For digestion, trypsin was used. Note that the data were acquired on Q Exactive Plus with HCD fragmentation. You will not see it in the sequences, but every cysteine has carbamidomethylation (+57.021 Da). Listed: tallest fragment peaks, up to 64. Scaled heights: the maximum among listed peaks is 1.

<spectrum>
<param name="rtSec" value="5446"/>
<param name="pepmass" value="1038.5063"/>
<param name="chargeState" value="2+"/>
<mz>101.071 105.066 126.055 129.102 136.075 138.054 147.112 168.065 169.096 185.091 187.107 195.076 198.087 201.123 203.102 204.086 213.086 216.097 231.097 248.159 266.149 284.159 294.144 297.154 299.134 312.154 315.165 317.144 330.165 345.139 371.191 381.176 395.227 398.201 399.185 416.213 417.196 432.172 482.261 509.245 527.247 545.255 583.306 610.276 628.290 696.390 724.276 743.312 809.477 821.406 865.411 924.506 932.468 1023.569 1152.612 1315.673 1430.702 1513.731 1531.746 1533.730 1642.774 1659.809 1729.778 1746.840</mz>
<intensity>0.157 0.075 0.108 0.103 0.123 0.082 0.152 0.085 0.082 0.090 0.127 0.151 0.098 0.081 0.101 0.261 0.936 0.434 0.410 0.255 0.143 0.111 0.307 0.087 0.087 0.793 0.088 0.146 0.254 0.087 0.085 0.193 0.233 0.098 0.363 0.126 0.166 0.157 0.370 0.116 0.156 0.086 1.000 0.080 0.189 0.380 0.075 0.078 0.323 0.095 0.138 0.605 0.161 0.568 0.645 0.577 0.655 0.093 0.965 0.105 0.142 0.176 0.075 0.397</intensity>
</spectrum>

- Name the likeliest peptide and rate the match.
  1) ETVSQTDYEVDLITSFTK [very high]

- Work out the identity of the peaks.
  147.11 = y1; 248.16 = y2; 395.23 = y3; 482.26 = y4; 583.31 = y5; 696.39 = y6; 809.48 = y7; 924.51 = y8; 1023.57 = y9; 1152.61 = y10; 1315.67 = y11; 1430.70 = y12; 1531.75 = y13; 1659.81 = y14; 1746.84 = y15; 231.10 = b2; 330.17 = b3; 417.20 = b4; 545.26 = b5; 129.10 = y1-H2O; 1513.73 = y13-H2O; 1642.77 = y14-NH3; 821.41 = y14-H2O++; 865.41 = y15-NH3++; 213.09 = b2-H2O; 312.15 = b3-H2O; 399.19 = b4-H2O; 527.25 = b5-H2O; 628.29 = b6-H2O; 743.31 = b7-H2O; 203.10 = a2; 169.10 = int(VS-H2O); 187.11 = int(VS); 198.09 = int(SQ-H2O); 201.12 = int(TV); 216.10 = int(SQ); 297.15 = int(VSQ-H2O); 299.13 = int(SQT-H2O); 315.17 = int(VSQ); 317.14 = int(SQT); 345.14 = int(QTD); 416.21 = int(TVSQ); 432.17 = int(SQTD); 101.07 = imm(Q); 136.08 = imm(Y)

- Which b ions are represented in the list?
  b2, b3, b4 and b5.

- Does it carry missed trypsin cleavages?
  No site was missed.

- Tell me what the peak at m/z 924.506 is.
  m/z 924.506, ion y8, the last 8 residues (DLITSFTK), charge 1+.